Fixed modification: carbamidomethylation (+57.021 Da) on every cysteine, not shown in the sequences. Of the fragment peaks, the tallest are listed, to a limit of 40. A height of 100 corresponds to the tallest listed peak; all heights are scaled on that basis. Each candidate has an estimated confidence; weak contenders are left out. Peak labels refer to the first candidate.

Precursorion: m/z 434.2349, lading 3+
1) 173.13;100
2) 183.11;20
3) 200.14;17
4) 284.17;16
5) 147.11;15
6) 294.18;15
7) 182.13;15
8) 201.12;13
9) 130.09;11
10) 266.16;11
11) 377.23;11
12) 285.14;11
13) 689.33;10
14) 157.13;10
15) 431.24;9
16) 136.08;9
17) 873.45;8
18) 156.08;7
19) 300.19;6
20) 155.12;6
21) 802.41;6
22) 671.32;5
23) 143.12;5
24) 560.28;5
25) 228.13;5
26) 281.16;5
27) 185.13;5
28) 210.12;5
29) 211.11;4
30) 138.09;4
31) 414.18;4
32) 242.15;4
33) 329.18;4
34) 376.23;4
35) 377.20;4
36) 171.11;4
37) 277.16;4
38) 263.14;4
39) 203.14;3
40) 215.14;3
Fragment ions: 147.11 [y1], 284.17 [y2], 431.24 [y3], 560.28 [y4], 689.33 [y5], 802.41 [y6], 873.45 [y7], 201.12 [b2], 329.18 [b3], 130.09 [y1-NH3], 266.16 [y2-H2O], 671.32 [y5-H2O], 183.11 [b2-H2O], 173.13 [a2], 143.12 [internal VA-CO], 157.13 [internal AL-CO], 171.11 [internal VA], 185.13 [internal AL], 200.14 [internal QV-CO], 228.13 [internal QV], 242.15 [internal LQ], 285.14 [internal FH], 414.18 [internal EFH]
Possible sequences:
* SLQVALEEFHK (0.99)
Molecular formula: C59H93N15O18; Cleavages seen: 9 of 10; Observed mass: 1299.683 Da; Order not shown by the fragments: S1-L2

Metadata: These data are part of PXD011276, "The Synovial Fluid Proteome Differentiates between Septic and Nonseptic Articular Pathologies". Species sampled: Equus caballus. Sample conditions: material: synovial fluid; health: osteoarthritis; extract: ProteoMiner low-abundance protein enrichment, on-bead tryptic digest. The proteins had been digested by trypsin. Data acquired on Q Exactive.